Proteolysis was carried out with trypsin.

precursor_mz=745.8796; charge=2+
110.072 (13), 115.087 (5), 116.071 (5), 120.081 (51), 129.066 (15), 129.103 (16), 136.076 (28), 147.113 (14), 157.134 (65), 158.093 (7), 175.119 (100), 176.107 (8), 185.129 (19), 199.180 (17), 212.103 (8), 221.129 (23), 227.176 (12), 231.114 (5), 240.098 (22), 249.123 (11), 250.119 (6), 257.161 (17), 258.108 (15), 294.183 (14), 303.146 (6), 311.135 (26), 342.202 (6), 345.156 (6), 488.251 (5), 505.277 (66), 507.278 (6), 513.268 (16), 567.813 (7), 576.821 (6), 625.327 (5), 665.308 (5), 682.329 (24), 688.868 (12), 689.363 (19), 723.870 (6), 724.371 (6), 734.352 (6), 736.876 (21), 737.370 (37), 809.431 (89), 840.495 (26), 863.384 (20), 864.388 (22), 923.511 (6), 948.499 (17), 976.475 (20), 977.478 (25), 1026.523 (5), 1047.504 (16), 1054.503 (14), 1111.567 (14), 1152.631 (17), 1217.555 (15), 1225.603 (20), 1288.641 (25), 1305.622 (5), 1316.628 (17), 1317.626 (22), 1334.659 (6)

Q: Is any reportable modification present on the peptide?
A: No, there is none to report.

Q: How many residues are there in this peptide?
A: Peptide length = 11 residues.

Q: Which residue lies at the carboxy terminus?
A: Arginine, i.e. R.

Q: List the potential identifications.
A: FTNYRPQFYVR
Probability correct: 99%

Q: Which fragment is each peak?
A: 120.081 -> F immonium; 136.076 -> Y immonium; 158.093 -> y1-NH3; 175.119 -> y1; 221.129 -> a2; 231.114 -> b2-H2O; 249.123 -> b2; 257.161 -> y2-NH3; 345.156 -> b3-H2O; 665.308 -> b5-NH3; 682.329 -> b5; 736.876 -> precursor-H2O^2; 737.370 -> precursor-NH3^2; 809.431 -> y6; 948.499 -> y7-NH3; 1054.503 -> b8; 1111.567 -> y8-NH3; 1217.555 -> b9; 1225.603 -> y9-NH3; 1288.641 -> a10; 1316.628 -> b10; 1317.626 -> b10+i

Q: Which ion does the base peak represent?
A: m/z 175.119 is y1: the last residue (R), charge 1+.

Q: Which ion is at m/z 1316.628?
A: The peak at m/z 1316.628 is the ion b10, which here means the first 10 residues (FTNYRPQFYV), charge 1+.

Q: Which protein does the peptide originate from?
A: Elongation factor Tu (tuf, P56003, Helicobacter pylori), residues 329 to 339.

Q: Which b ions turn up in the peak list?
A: b2, b5, b8, b9 and b10.